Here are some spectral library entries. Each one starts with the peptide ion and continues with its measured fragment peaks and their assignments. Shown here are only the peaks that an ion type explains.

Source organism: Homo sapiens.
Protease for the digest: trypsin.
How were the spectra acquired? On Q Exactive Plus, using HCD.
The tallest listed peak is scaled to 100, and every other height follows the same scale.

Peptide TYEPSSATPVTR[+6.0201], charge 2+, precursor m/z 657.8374
157.10 (7) = internal PS-28
173.13 (8) = internal VT-28
181.14 (3) = y_1
185.09 (7) = internal PS
201.12 (5) = internal VT
237.12 (88) = a_2
254.11 (3) = internal PSS-18
265.12 (40) = b_2
272.12 (2) = internal PSS
282.19 (3) = y_2
293.11 (4) = internal YE
343.16 (2) = internal PSSA
360.21 (4) = y_7-18^2
376.15 (2) = b_3-18
394.16 (7) = b_3
444.21 (2) = internal PSSAT
452.25 (4) = y_9-18^2
461.26 (25) = y_9^2
478.31 (23) = y_4
579.36 (12) = y_5
649.33 (4) = precursor-17^2
650.39 (10) = y_6
737.43 (18) = y_7
824.46 (24) = y_8
903.50 (4) = y_9-18
921.51 (100) = y_9
1032.55 (5) = y_10-18
1050.55 (16) = y_10
Assignment confidence: near certain

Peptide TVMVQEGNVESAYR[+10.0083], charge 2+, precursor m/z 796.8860
173.13 (78) = a_2
185.13 (11) = y_1
201.12 (100) = b_2
203.12 (31) = internal VM-28
228.13 (10) = internal VQ
230.11 (2) = internal QE-28
231.12 (15) = internal VM
258.11 (6) = internal QE
314.15 (5) = b_3-18
316.15 (4) = internal VES
332.16 (50) = b_3
348.19 (6) = y_2
357.18 (3) = internal VQE
359.18 (9) = internal MVQ
403.24 (6) = a_4
413.22 (3) = b_4-18
419.23 (5) = y_3
431.23 (8) = b_4
506.26 (20) = y_4
572.77 (14) = y_10-18^2
581.77 (3) = y_10^2
635.30 (20) = y_5
688.34 (2) = b_6
734.37 (10) = y_6
848.42 (11) = y_7
905.44 (65) = y_8
1016.47 (6) = y_9-18
1034.48 (71) = y_9
1144.52 (12) = y_10-18
1145.51 (26) = y_10-17
1162.54 (91) = y_10
1261.61 (43) = y_11
1375.62 (3) = y_12-17
1392.65 (35) = y_12
Assignment confidence: near certain

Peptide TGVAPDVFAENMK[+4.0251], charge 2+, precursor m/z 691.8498
151.14 (5) = y_1
157.10 (4) = internal GV
159.08 (38) = b_2
169.10 (3) = internal AP
185.09 (7) = internal PD-28
213.09 (24) = internal PD
228.13 (3) = internal GVA
230.15 (4) = a_3
240.13 (4) = b_3-18
258.15 (100) = b_3
282.18 (4) = y_2
284.12 (7) = internal APD
301.19 (8) = a_4
311.17 (5) = b_4-18
312.15 (19) = internal PDV
315.13 (3) = internal AEN
329.18 (15) = b_4
379.20 (3) = y_3-17
383.19 (4) = internal VAPD
396.22 (12) = y_3
459.22 (5) = internal PDVF
462.20 (3) = internal FAEN
507.25 (3) = y_4-18
525.27 (12) = y_4
527.76 (27) = y_9^2
530.26 (6) = internal PDVFA
563.28 (5) = y_10^2
596.30 (22) = y_5
659.31 (8) = internal PDVFAE
743.37 (31) = y_6
842.44 (22) = y_7
957.46 (23) = y_8
1037.50 (6) = y_9-17
1054.52 (89) = y_9
1125.56 (22) = y_10
Assignment confidence: near certain

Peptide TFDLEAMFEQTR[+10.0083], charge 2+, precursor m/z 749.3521
185.13 (17) = y_1
201.12 (21) = internal DL-28
215.14 (14) = internal LE-28
221.13 (100) = a_2
229.12 (10) = internal DL
243.14 (7) = internal LE
249.13 (34) = b_2
263.10 (9) = internal FD
314.17 (5) = internal LEA
346.14 (7) = b_3-18
358.16 (8) = internal DLE
364.15 (73) = b_3
414.23 (10) = y_3
459.22 (5) = b_4-18
543.28 (12) = y_4
690.35 (30) = y_5
821.38 (48) = y_6
892.42 (87) = y_7
1003.46 (7) = y_8-18
1021.47 (72) = y_8
1134.55 (36) = y_9
1249.57 (59) = y_10
Assignment confidence: near certain

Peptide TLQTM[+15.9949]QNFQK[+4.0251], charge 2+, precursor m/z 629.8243
133.13 (6) = y_1-18
134.11 (5) = y_1-17
151.14 (13) = y_1
187.14 (100) = a_2
215.14 (19) = b_2
262.17 (7) = y_2-17
279.20 (5) = y_2
426.26 (5) = y_3
513.75 (13) = y_8-18^2
540.30 (7) = y_4
651.34 (4) = y_5-17
668.36 (6) = y_5
815.40 (6) = y_6
852.45 (16) = y_7-64
916.45 (19) = y_7
1026.51 (4) = y_8-18
1027.48 (10) = y_8-17
1044.50 (12) = y_8
Assignment confidence: near certain